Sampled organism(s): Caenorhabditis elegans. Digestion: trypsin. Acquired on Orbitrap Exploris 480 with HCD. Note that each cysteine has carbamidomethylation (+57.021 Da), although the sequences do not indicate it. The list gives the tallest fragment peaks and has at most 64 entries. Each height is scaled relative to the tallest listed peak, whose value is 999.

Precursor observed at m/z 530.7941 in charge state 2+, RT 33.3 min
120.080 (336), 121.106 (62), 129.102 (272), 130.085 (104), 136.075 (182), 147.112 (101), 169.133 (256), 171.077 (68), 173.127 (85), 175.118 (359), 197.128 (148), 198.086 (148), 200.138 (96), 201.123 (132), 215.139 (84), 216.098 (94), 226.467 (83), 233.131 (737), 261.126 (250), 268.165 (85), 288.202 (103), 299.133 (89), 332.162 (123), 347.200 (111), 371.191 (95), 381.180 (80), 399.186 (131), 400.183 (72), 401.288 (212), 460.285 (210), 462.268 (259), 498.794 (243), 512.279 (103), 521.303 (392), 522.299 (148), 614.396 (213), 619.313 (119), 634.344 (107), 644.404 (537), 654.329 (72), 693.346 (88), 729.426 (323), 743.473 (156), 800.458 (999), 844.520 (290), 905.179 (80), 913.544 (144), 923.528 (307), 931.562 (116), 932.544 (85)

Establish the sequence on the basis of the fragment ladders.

Neutral precursor mass: 1059.574 Da, from m/z 530.7941 at charge 2+.

y ions, from the C-terminus, starting at water plus a proton (19.018):
y1 175.118: +156.100 = R
y2 288.202: +113.084 = L/I
y3 401.288: +113.086 = L/I
y5 614.396: +213.108 = a gap that may be G + R, or N + V (this step gives no order)
y6 729.426: +115.030 = D
y7 800.458: +71.032 = A
y8 913.544: +113.086 = L/I
From the last y ion to the whole peptide (MH+): 147.04 = M(+15.99)

In the b series, reading runs from the N-terminus and begins at a proton (1.007):
b2 261.126: +260.119 = a gap that may be L/I + M(+15.99), or P + Y (this step gives no order)
b3 332.162: +71.036 = A

Sequence with mass gaps: M[Oxidation]LAD[gap 213.108]LLR. Read L as L or I.

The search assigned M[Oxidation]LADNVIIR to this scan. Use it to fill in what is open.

213.108 Da is NV, whose residues add up to 213.111.
The whole peptide comes to 1059.575 Da, against 1059.574 measured.

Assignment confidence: confident
Matched peaks:
* 175.118 = y1
* 197.128 = b2-64
* 233.131 = a2
* 261.126 = b2
* 268.165 = b3-64
* 288.202 = y2
* 332.162 = b3
* 400.183 = internal-ADNV
* 401.288 = y3
* 498.794 = precursor-64^2+
* 614.396 = y5
* 729.426 = y6
* 800.458 = y7
* 913.544 = y8